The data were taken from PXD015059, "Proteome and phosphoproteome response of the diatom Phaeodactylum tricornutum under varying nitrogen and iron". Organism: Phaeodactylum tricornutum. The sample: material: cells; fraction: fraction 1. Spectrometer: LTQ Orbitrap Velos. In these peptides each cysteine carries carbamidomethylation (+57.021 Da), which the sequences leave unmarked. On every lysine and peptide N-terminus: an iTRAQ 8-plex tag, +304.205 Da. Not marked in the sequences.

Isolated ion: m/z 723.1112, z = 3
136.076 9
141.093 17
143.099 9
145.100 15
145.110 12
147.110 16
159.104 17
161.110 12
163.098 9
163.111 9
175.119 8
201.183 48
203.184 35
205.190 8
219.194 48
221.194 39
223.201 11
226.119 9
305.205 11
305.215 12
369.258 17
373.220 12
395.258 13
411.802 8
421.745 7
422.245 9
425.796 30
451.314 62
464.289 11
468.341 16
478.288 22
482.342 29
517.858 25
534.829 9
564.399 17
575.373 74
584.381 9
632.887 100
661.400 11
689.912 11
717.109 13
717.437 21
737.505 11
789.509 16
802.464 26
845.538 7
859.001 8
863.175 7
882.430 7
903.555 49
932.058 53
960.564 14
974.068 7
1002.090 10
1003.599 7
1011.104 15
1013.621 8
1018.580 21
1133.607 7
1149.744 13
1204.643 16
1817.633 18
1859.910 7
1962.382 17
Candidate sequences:
1. KPSLDDP(ox)IIIK, probability 98%
Modifications: oxidation on P7 | Elemental formula: C78[13C]21H171N22[15N]3O27 | Theoretical neutral mass: 2166.3392 Da | Precursor error: -12.6 ppm | Explained intensity: 37% | Precursor neutral mass: 2166.312 Da
Assigned peaks: 305.22 tag ion, 369.26 b1++, 451.31 y1, 517.86 b4++, 564.40 y2, 575.37 b5++, 632.89 b6++, 717.11 prec-H2O+++, 717.44 prec-NH3+++, 737.51 b1, 802.46 b9++, 859.00 b10++, 903.56 b3-H2O, 1149.74 b5